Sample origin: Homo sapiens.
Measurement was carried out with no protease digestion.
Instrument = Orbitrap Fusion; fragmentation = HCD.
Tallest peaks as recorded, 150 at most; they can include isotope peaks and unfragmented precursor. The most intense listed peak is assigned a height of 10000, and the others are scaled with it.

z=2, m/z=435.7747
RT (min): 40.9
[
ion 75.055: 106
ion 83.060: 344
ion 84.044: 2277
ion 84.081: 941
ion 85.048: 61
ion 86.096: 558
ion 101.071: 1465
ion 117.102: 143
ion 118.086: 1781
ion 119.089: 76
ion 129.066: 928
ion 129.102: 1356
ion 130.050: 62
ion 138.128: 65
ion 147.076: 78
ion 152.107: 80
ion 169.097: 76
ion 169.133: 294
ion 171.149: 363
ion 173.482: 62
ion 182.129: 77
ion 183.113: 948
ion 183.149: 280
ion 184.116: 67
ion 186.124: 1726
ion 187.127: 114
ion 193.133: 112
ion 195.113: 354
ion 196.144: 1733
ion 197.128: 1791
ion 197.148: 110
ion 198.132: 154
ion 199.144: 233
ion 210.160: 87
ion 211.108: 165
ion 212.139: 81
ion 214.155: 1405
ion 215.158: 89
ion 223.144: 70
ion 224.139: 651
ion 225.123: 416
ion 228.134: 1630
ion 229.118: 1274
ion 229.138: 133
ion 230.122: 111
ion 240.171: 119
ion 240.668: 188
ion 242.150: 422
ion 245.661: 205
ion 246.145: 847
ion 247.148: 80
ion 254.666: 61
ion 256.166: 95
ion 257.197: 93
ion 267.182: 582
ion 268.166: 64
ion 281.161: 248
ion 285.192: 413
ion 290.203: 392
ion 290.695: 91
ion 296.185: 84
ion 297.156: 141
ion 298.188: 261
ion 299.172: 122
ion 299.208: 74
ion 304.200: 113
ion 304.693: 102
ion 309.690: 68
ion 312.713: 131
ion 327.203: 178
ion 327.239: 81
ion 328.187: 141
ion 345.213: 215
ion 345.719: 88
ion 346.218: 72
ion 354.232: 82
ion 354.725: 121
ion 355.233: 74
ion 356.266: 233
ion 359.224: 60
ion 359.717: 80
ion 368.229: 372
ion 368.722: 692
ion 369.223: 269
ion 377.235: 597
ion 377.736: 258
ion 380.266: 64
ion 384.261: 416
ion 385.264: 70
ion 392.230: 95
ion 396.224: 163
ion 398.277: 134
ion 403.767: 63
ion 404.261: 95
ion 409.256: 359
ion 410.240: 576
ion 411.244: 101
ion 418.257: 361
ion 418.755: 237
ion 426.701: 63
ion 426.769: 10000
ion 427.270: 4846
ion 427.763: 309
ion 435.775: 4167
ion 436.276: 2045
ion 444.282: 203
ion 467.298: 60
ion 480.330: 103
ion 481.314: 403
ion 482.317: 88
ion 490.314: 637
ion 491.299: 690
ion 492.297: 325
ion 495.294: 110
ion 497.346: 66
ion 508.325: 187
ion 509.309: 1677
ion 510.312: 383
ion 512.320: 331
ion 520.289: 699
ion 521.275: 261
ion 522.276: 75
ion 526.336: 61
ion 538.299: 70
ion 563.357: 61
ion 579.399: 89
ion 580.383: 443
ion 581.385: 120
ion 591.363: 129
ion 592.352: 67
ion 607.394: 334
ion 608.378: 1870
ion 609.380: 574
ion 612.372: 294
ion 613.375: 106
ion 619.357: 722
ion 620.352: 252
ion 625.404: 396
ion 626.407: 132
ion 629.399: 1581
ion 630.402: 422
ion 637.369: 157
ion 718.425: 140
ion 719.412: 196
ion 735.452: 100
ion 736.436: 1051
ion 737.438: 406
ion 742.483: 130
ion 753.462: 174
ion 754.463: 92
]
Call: QIGKVVQV 99%
PTMs: none
Formula: C39H71N11O11
Calculated mass: 869.5335 Da
Share of listed intensity explained: 72%
Residues whose order the peaks leave open: none
What each peak is: 84.044 = imm Q-NH3, 84.081 = imm K-NH3, 85.048 = imm Q-NH3 13C, 86.096 = imm L/I, 101.071 = a1, 118.086 = y1, 119.089 = y1 13C, 171.149 = int VV-CO, 186.124 = int GK, 187.127 = int GK 13C, 199.144 = int VV, 214.155 = a2, 215.158 = a2 13C, 224.139 = b2-H2O, 225.123 = b2-NH3, 228.134 = y2-H2O, 229.118 = y2-NH3, 229.138 = y2-H2O 13C, 230.122 = y2-NH3 13C, 242.150 = b2, 246.145 = y2, 247.148 = y2 13C, 254.666 = b5-H2O++, 281.161 = b3-H2O, 285.192 = int GKV, 299.172 = b3, 299.208 = int IGK, 304.200 = b6-H2O++, 304.693 = b6-NH3++, 327.203 = y3-H2O, 327.239 = int KVV, 328.187 = y3-NH3, 345.213 = y3, 346.218 = y3 13C, 368.229 = b7-H2O++, 368.722 = b7-NH3++, 369.223 = b7-NH3++ 13C, 377.235 = b7++, 377.736 = b7++ 13C, 384.261 = int GKVV, 385.264 = int GKVV 13C, 398.277 = int IGKV, 409.256 = b4-H2O, 410.240 = b4-NH3, 411.244 = b4-NH3 13C, 426.769 = prec-H2O++, 427.270 = prec-H2O++ 13C, 435.775 = prec++, 436.276 = prec++ 13C, 444.282 = y4, 508.325 = b5-H2O, 509.309 = b5-NH3, 510.312 = b5-NH3 13C, 526.336 = b5, 607.394 = b6-H2O, 608.378 = b6-NH3, 609.380 = b6-NH3 13C, 612.372 = y6-NH3, 613.375 = y6-NH3 13C, 625.404 = b6, 626.407 = b6 13C, 629.399 = y6, 630.402 = y6 13C, 735.452 = b7-H2O, 736.436 = b7-NH3, 737.438 = b7-NH3 13C, 742.483 = y7, 753.462 = b7, 754.463 = b7 13C